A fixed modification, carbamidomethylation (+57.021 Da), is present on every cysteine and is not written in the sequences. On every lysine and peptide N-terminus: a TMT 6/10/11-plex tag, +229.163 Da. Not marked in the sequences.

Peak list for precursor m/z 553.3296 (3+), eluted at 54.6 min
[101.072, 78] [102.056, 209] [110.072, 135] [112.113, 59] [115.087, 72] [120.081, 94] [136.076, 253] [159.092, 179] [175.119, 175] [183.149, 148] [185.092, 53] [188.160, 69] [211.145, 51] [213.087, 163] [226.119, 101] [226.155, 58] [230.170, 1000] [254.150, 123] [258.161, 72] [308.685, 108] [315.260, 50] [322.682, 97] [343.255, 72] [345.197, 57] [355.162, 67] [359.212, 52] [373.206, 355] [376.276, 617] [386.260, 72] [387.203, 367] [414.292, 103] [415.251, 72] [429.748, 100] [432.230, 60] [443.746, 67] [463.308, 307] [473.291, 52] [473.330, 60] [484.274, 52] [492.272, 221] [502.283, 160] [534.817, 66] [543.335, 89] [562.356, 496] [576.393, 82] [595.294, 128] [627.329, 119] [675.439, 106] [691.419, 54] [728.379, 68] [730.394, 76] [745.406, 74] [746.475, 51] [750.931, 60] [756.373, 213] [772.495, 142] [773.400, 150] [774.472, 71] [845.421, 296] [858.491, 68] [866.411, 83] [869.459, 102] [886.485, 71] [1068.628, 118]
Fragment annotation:
102.056: E immonium
159.092: W immonium
230.170: whole tag
258.161: b2++
322.682: b3++
359.212: b1
376.276: y1
387.203: b4++
443.746: b5++
492.272: b6++
562.356: y2
627.329: b3-NH3
675.439: y3
745.406: a4
756.373: b4-NH3
772.495: y4
773.400: b4
858.491: a5
869.459: b5-NH3
886.485: b5
Best candidate: EREELPIWK (very strong)
Modifications: only the fixed ones
Elemental formula: C71[13C]8H126N16[15N]2O20
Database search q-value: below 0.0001
Source protein: Putative pre-mRNA-splicing factor ATP-dependent RNA helicase DHX32 (Dhx32, Q8BZS9)
Order not shown by the fragments: none

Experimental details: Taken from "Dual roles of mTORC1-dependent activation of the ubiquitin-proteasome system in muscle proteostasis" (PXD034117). The sample was prepared from Mus musculus. Experimental condition: material: skeletal muscle. The digest was prepared with trypsin. Spectrometer: Q Exactive HF.